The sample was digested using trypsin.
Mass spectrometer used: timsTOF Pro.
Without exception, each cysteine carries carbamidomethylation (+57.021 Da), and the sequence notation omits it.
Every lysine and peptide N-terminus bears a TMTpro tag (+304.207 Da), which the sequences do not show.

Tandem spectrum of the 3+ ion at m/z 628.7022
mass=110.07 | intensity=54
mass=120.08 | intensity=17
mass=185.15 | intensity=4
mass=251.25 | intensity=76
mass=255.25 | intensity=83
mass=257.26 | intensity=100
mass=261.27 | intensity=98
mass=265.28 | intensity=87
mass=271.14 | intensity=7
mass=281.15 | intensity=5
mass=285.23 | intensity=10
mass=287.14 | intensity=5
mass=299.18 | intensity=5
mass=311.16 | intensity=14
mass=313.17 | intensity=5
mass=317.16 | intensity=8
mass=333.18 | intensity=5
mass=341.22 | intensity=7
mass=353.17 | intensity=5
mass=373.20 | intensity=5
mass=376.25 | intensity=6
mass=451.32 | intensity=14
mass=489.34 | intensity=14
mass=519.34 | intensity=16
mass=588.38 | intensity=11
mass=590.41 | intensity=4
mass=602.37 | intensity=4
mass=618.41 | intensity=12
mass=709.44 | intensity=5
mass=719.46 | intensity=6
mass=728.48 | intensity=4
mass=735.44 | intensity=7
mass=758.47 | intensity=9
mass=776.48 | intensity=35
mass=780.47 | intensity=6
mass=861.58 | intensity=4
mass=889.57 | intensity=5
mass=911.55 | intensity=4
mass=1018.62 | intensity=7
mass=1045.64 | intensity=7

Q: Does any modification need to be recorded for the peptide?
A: No modifications to list.

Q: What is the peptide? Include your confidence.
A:
#1 TIVTGIEMFHK | confident, 99%

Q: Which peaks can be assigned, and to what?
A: 110.07 = Imm-H, 120.08 = Imm-F, 451.32 = y1, 519.34 = b2, 588.38 = y2, 590.41 = a3, 618.41 = b3, 719.46 = b4, 735.44 = y3, 758.47 = b5-H2O, 776.48 = b5, 889.57 = b6, 1018.62 = b7

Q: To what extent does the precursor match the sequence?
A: By calculation the m/z is 628.7018, which means an error of +0.6 ppm.

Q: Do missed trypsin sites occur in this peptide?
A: None present.

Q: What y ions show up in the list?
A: y1, y2 and y3.

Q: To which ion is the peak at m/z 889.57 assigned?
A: m/z 889.57 is identified as b6, representing the first 6 residues (TIVTGI), charge 1+.